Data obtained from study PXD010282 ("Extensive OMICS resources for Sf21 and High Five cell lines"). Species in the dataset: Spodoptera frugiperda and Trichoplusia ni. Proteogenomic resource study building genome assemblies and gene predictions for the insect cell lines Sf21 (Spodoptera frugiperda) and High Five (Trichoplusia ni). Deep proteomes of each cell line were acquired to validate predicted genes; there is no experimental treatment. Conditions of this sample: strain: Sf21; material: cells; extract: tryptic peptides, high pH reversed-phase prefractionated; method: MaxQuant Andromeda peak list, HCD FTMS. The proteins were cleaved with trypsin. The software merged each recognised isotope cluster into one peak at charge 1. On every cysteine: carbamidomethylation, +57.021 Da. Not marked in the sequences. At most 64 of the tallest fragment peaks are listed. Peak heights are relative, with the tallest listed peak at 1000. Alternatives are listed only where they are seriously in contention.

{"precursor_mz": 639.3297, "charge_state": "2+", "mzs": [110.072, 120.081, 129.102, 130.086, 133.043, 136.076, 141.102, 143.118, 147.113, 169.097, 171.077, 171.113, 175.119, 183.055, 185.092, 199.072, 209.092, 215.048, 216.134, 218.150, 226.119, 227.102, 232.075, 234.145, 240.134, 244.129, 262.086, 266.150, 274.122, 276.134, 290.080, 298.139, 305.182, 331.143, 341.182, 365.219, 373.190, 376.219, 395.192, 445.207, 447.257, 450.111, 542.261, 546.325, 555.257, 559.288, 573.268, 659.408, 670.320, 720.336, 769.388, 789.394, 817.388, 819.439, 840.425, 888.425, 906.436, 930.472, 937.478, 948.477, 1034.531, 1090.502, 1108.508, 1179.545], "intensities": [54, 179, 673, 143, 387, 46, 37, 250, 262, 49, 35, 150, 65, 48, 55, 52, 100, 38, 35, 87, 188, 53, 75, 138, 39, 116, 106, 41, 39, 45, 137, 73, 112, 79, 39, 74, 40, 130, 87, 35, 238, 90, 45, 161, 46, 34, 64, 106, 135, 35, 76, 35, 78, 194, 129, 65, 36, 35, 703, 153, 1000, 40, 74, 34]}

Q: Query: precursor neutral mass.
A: Applying (m/z − 1.00728) × 2 yields 1276.645 Da.

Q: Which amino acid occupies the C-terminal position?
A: K (lysine).

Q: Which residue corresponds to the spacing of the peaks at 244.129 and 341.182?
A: Peak-to-peak difference 97.053; matches proline (P), residue mass 97.053.

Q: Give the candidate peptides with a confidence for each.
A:
#1 KDPPAEFQFAK, firm, 99%

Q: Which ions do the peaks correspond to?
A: imm. F (120.081), y1-H2O (129.102), y1-NH3 (130.086), y1 (147.113), a2 (216.134), y2 (218.150), b2-H2O (226.119), b2-NH3 (227.102), b2 (244.129), int. PPA (266.150), int. PAE (298.139), b3 (341.182), y3 (365.219), int. PPAE (395.192), int. PAEF (445.207), int. PPAEF (542.261), int. PAEFQ (573.268), int. PPAEFQ (670.320), int. PAEFQF (720.336), y6 (769.388), y7 (840.425), y8 (937.478), y9 (1034.531)